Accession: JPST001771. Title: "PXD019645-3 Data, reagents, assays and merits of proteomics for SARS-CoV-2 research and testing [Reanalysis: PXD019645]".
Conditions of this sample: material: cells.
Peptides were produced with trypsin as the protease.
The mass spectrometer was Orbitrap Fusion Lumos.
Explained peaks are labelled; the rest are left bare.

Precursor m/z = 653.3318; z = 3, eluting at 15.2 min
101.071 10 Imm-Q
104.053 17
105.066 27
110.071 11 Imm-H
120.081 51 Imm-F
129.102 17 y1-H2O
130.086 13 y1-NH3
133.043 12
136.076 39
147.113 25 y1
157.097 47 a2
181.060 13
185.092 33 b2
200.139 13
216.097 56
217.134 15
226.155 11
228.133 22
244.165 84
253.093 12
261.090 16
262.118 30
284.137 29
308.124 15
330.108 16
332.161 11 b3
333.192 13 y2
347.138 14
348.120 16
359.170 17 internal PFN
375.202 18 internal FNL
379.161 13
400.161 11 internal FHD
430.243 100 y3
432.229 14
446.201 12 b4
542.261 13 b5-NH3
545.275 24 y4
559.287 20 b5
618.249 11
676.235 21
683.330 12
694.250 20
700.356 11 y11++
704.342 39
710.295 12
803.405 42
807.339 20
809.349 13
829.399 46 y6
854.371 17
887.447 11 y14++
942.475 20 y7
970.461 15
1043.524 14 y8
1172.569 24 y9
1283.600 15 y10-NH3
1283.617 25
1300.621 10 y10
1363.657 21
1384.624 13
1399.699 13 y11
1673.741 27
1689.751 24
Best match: SPFNLVQETLFHDPWK
Match probability: 99%
Alternative assignments: nothing close
Modifications: none
Chemical formula: C93H132N22O25
Calculated mass: 1956.9734 Da
Precursor error: +0.1 ppm
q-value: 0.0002
Measured neutral mass: 1956.974 Da